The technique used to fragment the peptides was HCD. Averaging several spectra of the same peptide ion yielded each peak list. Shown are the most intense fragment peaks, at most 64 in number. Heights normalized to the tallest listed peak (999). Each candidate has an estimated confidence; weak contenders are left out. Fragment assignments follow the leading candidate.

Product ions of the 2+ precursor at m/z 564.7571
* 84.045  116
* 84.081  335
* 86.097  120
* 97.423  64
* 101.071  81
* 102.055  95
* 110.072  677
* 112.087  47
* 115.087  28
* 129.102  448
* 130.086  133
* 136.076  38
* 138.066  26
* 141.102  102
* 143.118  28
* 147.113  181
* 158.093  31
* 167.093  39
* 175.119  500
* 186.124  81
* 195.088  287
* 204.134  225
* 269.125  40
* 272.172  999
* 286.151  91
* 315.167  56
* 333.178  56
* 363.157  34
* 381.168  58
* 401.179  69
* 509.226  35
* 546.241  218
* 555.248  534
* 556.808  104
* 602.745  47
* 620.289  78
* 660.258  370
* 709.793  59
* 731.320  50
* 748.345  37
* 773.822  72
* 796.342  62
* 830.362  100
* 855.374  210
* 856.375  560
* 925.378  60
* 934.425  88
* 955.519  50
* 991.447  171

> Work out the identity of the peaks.
- imm(E-18), 84.045
- imm(K-17), 84.081
- imm(Q), 101.071
- imm(E), 102.055
- imm(H), 110.072
- y1-18, 129.102
- y1-17, 130.086
- y1, 147.113
- a2, 167.093
- y2-18, 186.124
- b2, 195.088
- y2, 204.134
- y3-18, 315.167
- y3, 333.178
- b3-18, 363.157
- b3, 381.168
- b4, 509.226
- y5-17, 546.241
- y6, 620.289
- y7-17, 731.320
- y7, 748.345
- b7, 796.342
- b8, 925.378
- y8, 934.425
- y9, 991.447

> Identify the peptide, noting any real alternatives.
1) HGWQGTEEGK: 0.99

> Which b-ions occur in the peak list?
b2, b3, b4, b7 and b8.

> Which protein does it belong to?
Glutathione-regulated potassium-efflux system protein KefC (kefC, P03819), residues 596 to 605.